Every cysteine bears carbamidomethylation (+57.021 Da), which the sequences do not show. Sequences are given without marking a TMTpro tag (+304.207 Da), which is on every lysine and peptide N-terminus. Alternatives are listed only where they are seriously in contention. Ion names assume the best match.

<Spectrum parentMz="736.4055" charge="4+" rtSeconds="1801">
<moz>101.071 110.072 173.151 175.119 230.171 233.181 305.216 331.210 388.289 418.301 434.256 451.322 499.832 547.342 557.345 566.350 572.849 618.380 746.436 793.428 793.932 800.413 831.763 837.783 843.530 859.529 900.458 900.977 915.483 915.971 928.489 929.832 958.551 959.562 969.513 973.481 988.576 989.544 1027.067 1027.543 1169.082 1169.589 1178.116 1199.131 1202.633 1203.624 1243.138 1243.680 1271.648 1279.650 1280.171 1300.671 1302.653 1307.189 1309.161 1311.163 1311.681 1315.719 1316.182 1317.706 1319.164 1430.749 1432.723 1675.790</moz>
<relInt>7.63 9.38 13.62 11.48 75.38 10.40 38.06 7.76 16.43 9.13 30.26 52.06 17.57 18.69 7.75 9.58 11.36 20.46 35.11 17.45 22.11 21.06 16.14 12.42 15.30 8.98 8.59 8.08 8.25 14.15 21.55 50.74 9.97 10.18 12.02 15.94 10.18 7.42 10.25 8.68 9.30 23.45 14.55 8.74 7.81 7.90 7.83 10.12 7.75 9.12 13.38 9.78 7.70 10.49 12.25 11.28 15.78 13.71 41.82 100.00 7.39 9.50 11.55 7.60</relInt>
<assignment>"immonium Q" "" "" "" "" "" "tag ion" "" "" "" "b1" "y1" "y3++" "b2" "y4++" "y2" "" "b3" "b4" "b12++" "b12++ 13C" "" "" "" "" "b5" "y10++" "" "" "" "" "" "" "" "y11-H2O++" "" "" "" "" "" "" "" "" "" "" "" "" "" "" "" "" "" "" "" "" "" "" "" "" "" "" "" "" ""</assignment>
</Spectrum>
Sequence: ELAQIAGRPTEDEDDKDK 99%
Formula: C107[13C]21H211N27[15N]6O44 | Precursor mass error: +3.9 ppm | Matched intensity: 28% | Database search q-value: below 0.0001 | Protein: Protein phosphatase 1G (Ppm1g, Q61074) | Organism: Mus musculus | Order not fixed by the main ion series: A6-R8, P9-D12, E13-D14

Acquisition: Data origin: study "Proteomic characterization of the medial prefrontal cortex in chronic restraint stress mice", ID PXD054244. The origin of the sample is Mus musculus. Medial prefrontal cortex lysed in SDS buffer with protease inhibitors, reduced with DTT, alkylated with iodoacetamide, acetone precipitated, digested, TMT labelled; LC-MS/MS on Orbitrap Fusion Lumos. The sample: material: medial prefrontal cortex. Digestion was done with trypsin. MS instrument: Orbitrap Fusion Lumos.